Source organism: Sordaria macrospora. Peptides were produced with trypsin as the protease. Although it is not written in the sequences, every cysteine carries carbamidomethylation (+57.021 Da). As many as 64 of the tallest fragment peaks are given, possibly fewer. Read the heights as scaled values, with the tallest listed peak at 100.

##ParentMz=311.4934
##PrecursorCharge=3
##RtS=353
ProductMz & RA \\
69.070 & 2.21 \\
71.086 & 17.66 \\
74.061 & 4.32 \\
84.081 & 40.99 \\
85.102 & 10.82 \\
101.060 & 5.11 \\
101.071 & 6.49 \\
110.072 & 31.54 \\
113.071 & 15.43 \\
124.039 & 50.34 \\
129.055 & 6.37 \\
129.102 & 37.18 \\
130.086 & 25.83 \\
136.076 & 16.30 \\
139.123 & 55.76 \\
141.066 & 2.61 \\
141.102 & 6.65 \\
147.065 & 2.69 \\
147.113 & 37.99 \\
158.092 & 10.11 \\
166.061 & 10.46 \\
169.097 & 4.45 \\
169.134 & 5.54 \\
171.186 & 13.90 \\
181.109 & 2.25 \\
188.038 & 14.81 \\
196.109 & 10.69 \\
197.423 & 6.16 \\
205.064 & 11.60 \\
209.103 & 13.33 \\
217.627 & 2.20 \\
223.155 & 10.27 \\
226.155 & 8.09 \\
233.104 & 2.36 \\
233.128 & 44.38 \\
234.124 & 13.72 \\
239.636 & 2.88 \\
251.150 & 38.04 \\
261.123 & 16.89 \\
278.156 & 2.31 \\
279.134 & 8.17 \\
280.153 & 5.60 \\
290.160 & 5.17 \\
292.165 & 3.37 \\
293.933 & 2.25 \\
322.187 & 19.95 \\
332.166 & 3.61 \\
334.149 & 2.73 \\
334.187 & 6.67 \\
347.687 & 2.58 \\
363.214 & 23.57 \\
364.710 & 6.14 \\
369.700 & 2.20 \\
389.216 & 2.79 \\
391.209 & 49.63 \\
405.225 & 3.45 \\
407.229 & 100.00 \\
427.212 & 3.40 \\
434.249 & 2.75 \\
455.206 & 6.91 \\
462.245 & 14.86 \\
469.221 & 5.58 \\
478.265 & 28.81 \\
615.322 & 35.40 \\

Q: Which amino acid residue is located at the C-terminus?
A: K (lysine).

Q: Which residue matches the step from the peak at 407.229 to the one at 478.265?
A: The gap amounts to 71.036; the matching residue is alanine (A) at residue mass 71.037.

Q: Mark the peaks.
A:
147.11,y1 +K
74.06,y1²⁺
407.23,y3 +PY
478.27,y4 +A
239.64,y4²⁺
615.32,y5 +H
364.71,y6²⁺ +I
205.06,b2 +GM[Oxidation]
455.21,b4 +IH
129.10,y1-H2O
130.09,y1-NH3
292.17,y2-H2O
389.22,y3-H2O
141.07,b2-CH4SO
391.21,b4-CH4SO
462.25,b5-CH4SO
427.21,a4
290.16,parent-CH4SO³⁺
322.19,IHA internal
469.22,M[Oxidation]IHA internal
84.08,imm K-NH3
110.07,imm H
136.08,imm Y

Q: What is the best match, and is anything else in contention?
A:
- GM[Oxidation]IHAPYK (99%)

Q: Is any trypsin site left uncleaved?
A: Missed cleavages: none.